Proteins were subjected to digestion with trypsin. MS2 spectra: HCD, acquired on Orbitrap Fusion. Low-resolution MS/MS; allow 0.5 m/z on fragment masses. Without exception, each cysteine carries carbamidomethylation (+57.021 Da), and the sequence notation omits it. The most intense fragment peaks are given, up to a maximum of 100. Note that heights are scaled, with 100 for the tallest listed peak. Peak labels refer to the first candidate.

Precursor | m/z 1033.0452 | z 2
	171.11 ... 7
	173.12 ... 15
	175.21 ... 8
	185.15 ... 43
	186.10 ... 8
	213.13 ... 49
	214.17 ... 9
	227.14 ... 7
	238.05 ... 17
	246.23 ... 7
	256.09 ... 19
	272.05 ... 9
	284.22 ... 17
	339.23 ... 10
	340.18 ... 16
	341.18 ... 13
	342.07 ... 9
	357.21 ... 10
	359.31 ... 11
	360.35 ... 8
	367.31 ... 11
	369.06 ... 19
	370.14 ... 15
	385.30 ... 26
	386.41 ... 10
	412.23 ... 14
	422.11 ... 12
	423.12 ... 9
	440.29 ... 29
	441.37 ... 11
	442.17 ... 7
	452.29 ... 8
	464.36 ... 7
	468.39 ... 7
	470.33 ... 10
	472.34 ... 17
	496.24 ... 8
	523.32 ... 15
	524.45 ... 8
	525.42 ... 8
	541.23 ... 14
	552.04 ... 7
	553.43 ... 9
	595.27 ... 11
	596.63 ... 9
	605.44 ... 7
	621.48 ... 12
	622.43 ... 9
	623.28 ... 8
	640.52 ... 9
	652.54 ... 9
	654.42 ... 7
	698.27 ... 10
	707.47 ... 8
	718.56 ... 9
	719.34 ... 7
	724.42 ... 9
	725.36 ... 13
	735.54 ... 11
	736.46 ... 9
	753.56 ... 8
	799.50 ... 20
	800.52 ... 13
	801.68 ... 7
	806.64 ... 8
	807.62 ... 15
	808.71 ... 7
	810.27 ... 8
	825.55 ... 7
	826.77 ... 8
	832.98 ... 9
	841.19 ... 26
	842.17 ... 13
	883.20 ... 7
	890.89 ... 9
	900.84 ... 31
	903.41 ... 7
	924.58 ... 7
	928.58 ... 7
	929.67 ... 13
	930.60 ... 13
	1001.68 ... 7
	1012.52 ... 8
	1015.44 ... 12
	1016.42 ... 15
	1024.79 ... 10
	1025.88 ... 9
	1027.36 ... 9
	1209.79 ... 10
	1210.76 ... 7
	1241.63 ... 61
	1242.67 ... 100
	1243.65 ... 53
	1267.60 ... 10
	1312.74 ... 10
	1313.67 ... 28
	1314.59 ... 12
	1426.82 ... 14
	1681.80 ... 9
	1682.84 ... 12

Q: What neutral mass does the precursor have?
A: A neutral mass of 2064.076 Da follows from (m/z − 1.00728) × 2.

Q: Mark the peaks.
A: 175.21 [y1] | 246.23 [y2] | 359.31 [y3] | 472.34 [y4] | 799.50 [y7] | 928.58 [y8] | 1015.44 [y9] | 1241.63 [y11] | 621.48 [y11^2] | 1312.74 [y12] | 841.19 [y16^2] | 213.13 [b2] | 284.22 [b3] | 385.30 [b4] | 640.52 [b7] | 753.56 [b8] | 367.31 [b4-H2O] | 464.36 [b5-H2O] | 735.54 [b8-H2O] | 806.64 [b9-H2O] | 903.41 [b10-H2O] | 185.15 [a2] | 357.21 [a4]

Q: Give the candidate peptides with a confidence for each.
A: {"LVATPSALAPESEPDDLIAR": "99%"}